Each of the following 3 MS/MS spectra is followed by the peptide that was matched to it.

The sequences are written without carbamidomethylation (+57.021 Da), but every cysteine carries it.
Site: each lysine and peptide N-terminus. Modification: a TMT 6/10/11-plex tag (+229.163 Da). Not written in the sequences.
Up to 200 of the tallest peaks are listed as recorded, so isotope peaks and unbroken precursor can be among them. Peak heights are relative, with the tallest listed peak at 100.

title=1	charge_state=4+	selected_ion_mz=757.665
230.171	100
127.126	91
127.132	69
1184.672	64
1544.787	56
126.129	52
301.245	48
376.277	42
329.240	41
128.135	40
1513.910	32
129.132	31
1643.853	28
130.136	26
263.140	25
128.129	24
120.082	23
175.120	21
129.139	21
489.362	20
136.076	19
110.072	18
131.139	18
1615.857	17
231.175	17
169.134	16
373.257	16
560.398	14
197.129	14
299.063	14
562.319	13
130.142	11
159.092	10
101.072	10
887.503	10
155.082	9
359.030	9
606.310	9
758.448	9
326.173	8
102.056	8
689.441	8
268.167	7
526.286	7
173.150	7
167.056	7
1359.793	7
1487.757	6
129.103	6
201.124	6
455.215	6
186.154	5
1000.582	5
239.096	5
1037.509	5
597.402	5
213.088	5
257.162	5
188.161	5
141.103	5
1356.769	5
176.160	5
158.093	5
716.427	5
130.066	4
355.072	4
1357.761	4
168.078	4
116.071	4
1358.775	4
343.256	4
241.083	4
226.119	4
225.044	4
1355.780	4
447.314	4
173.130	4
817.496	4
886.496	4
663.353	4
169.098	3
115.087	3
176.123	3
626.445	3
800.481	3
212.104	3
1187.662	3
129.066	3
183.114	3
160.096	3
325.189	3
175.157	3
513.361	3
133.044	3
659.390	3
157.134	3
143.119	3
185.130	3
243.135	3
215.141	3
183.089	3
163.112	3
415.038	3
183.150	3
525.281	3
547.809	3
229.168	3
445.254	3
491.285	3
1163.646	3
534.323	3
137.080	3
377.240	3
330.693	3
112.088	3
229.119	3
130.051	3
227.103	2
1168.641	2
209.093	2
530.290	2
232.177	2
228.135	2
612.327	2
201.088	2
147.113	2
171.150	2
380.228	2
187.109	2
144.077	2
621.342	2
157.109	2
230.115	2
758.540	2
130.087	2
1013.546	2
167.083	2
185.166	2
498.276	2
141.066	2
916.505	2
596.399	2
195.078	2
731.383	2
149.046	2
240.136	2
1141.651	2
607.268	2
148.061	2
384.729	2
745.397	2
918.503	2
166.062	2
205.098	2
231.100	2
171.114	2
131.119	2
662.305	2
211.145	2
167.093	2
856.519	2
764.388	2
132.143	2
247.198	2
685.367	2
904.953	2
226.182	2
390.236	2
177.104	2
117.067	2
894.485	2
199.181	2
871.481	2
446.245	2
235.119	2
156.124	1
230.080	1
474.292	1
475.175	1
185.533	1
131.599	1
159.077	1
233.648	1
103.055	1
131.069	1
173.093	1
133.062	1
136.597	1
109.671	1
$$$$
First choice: FGGDMKETYGVPVEEIQEAIK 0.99
Mods: only the fixed ones | Theoretical neutral mass: 3026.6243 Da | Backbone bonds with an ion: 13 of 20 | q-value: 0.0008 | Organism: Cupriavidus necator
Labelled peaks:
* 101.07 = imm. Q
* 102.06 = imm. E
* 120.08 = imm. F
* 126.13 = reporter ion
* 127.13 = reporter ion
* 127.13 = reporter ion
* 128.13 = reporter ion
* 128.14 = reporter ion
* 129.13 = reporter ion
* 129.14 = reporter ion
* 130.14 = reporter ion
* 130.14 = reporter ion
* 131.14 = reporter ion
* 132.14 = reporter ion isotope
* 136.08 = imm. Y
* 137.08 = imm. Y isotope
* 230.08 = int GGD
* 230.17 = cleaved tag
* 231.18 = cleaved tag isotope
* 232.18 = cleaved tag 2nd isotope
* 326.17 = int PVE
* 376.28 = y1
* 377.24 = b1
* 455.22 = int PVEE
* 489.36 = y2
* 491.29 = b3
* 547.81 = b6 2+
* 560.40 = y3
* 606.31 = b4
* 612.33 = b7 2+
* 689.44 = y4
* 764.39 = b10-NH3 2+
* 800.48 = y5-NH3
* 817.50 = y5
* 894.49 = y14-NH3 2+
* 1487.76 = b9
* 1544.79 = b10
* 1615.86 = a11
* 1643.85 = b11

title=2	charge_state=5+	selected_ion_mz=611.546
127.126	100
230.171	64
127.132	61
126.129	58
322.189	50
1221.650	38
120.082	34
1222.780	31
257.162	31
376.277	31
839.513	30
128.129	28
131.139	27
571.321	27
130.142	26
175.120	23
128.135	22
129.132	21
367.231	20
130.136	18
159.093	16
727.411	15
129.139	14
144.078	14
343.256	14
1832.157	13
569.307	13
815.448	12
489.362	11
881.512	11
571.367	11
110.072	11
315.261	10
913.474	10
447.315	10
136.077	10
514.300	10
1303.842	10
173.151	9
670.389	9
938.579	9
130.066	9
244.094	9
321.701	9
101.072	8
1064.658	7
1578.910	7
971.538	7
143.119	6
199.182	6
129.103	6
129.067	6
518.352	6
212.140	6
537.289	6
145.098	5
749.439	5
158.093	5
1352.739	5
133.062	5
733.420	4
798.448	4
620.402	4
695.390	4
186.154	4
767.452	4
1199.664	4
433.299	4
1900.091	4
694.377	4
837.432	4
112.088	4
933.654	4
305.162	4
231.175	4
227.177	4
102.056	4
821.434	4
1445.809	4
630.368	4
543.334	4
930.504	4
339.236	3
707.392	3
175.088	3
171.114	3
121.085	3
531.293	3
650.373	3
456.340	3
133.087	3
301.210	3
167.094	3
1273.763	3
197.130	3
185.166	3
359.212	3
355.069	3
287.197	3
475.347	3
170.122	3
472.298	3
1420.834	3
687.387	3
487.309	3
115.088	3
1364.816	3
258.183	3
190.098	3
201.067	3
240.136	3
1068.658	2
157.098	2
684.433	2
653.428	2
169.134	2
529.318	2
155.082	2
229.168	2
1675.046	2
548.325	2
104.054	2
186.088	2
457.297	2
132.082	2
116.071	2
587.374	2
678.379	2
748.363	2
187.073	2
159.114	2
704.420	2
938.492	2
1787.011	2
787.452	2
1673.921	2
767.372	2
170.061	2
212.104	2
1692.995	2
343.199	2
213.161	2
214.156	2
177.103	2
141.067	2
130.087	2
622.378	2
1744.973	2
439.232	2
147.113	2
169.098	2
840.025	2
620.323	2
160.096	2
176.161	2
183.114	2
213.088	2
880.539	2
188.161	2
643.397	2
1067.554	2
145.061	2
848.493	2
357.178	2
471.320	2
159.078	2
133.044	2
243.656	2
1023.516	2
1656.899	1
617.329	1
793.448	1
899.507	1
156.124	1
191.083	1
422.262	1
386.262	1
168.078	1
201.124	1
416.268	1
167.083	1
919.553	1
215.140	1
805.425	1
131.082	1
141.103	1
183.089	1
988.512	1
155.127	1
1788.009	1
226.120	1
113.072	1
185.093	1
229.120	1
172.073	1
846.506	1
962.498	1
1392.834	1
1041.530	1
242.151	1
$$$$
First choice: HFGVGADQILIVEKPSRPDVDFR 0.99
Mods: only the fixed ones | Theoretical neutral mass: 3052.6864 Da | Backbone bonds with an ion: 15 of 22 | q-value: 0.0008 | Organism: Cupriavidus necator
Labelled peaks:
* 101.07 = imm. Q
* 102.06 = imm. E
* 110.07 = imm. H
* 112.09 = imm. R-NH3
* 120.08 = imm. F
* 121.09 = imm. F isotope
* 126.13 = reporter ion
* 127.13 = reporter ion
* 127.13 = reporter ion
* 128.13 = reporter ion
* 128.14 = reporter ion
* 129.13 = reporter ion
* 129.14 = reporter ion
* 130.14 = reporter ion
* 130.14 = reporter ion
* 131.14 = reporter ion
* 158.09 = y1-NH3
* 175.12 = y1
* 230.17 = cleaved tag
* 231.18 = cleaved tag isotope
* 244.09 = int GAD
* 305.16 = y2-NH3
* 322.19 = y2
* 339.24 = a1
* 357.18 = int DQI
* 367.23 = b1
* 514.30 = b2
* 571.32 = b3
* 670.39 = b4
* 727.41 = b5
* 748.36 = y6
* 798.45 = b6
* 913.47 = b7
* 1023.52 = b8-H2O
* 1041.53 = b8
* 1445.81 = y10
* 1656.90 = y12-NH3
* 1673.92 = y12
* 1787.01 = y13
* 1788.01 = y13 isotope
* 1900.09 = y14

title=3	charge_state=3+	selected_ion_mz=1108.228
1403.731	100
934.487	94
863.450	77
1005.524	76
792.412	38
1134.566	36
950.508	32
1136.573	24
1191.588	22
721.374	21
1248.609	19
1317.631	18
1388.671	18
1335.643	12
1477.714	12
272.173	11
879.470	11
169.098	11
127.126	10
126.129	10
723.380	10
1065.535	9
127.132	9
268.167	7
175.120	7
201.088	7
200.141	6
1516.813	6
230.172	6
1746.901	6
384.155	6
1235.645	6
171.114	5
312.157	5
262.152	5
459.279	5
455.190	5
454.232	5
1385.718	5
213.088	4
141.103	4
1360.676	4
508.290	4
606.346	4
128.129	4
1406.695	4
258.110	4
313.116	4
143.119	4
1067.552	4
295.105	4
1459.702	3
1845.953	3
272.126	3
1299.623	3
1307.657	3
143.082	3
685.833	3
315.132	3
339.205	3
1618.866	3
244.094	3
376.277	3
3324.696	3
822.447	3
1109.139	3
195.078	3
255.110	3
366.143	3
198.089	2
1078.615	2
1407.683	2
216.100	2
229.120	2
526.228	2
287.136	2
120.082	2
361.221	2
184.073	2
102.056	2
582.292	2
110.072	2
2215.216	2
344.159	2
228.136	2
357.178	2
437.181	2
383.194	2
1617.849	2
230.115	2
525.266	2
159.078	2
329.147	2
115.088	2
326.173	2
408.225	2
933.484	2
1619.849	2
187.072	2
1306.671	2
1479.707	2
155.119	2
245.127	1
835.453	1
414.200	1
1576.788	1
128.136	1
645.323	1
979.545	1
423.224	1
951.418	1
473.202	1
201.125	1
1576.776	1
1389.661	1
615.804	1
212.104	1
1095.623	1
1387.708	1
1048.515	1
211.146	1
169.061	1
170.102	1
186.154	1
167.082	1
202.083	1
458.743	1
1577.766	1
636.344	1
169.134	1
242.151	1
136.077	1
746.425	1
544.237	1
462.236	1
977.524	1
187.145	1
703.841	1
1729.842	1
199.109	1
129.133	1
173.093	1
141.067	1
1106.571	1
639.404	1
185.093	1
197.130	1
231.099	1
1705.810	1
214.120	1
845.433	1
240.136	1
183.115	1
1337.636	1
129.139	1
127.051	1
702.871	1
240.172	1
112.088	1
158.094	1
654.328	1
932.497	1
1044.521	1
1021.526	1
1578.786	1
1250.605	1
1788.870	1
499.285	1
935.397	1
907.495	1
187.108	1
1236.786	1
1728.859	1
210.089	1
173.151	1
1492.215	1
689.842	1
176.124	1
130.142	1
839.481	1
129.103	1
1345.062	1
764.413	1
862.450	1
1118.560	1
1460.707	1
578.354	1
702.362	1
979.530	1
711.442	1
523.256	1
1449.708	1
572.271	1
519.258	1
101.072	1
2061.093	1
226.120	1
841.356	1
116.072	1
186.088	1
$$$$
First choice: GTAFDAAAAEGGSAAVETLPAVADAGVSQFVSR 0.99
Mods: only the fixed ones | Theoretical neutral mass: 3321.6680 Da | Backbone bonds with an ion: 28 of 32 | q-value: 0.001 | Organism: Cupriavidus necator
Labelled peaks:
* 101.07 = imm. Q
* 102.06 = imm. E
* 112.09 = imm. R-NH3
* 115.09 = int AA-CO
* 120.08 = imm. F
* 126.13 = reporter ion
* 127.13 = reporter ion
* 127.13 = reporter ion
* 128.13 = reporter ion
* 128.14 = reporter ion
* 129.13 = reporter ion
* 129.14 = reporter ion
* 130.14 = reporter ion
* 141.07 = int SA-H2O
* 141.10 = int PA-CO
* 143.08 = int AA
* 143.12 = int AV-CO
* 158.09 = y1-NH3
* 159.08 = int SA
* 169.10 = int PA
* 170.10 = int PA isotope
* 171.11 = int AV
* 173.09 = int TA
* 175.12 = y1
* 176.12 = y1 isotope
* 184.07 = int GGS-H2O
* 187.07 = int DA
* 187.11 = int VS
* 198.09 = int SQ-H2O
* 201.09 = int AE
* 201.13 = int VE-CO
* 202.08 = int GGS
* 211.15 = int LP
* 212.10 = int SAA-H2O
* 213.09 = int ET-H2O
* 214.12 = int AAA
* 216.10 = int SQ
* 228.14 = int AGV
* 229.12 = int VE
* 230.12 = int SAA
* 230.17 = cleaved tag
* 231.10 = int ET
* 242.15 = int AAV
* 244.09 = int EGG
* 245.13 = y2-NH3
* 258.11 = int DAA
* 262.15 = y2
* 268.17 = int PAV
* 272.13 = int AAE
* 287.14 = int GSAA
* 315.13 = int AEGG
* 329.15 = int DAAA
* 339.21 = int PAVA
* 357.18 = int AVAD
* 361.22 = y3
* 454.23 = int PAVAD
* 459.28 = b3
* 462.24 = int VSQF
* 508.29 = y4
* 525.27 = int PAVADA
* 578.35 = a4
* 606.35 = b4
* 636.34 = y5
* 645.32 = y13-NH3 2+
* 721.37 = b5
* 723.38 = y6
* 764.41 = a6
* 792.41 = b6
* 822.45 = y7
* 835.45 = a7
* 845.43 = b7-H2O
* 862.45 = y8-NH3
* 863.45 = b7
* 879.47 = y8
* 932.50 = y9-H2O
* 933.48 = y9-NH3
* 934.49 = b8
* 950.51 = y9
* 977.52 = a9
* 1005.52 = b9
* 1048.52 = y10-NH3
* 1065.54 = y10
* 1106.57 = a10
* 1118.56 = y11-H2O
* 1134.57 = b10
* 1136.57 = y11
* 1191.59 = b11
* 1235.65 = y12
* 1248.61 = b12
* 1306.67 = y13
* 1317.63 = b13-H2O
* 1335.64 = b13
* 1385.72 = y14-H2O
* 1388.67 = b14-H2O
* 1403.73 = y14
* 1459.70 = b15-H2O
* 1460.71 = b15-H2O isotope
* 1477.71 = b15
* 1516.81 = y15
* 1576.79 = b16
* 1746.90 = y17
* 1788.87 = b18-H2O

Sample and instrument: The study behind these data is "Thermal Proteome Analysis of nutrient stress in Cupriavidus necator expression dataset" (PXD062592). Organism: Cupriavidus necator H16. Proteolysis was carried out with trypsin. Spectrometer: Q Exactive. Fragment peaks have been charge-reduced to 1+ wherever their charge could be determined.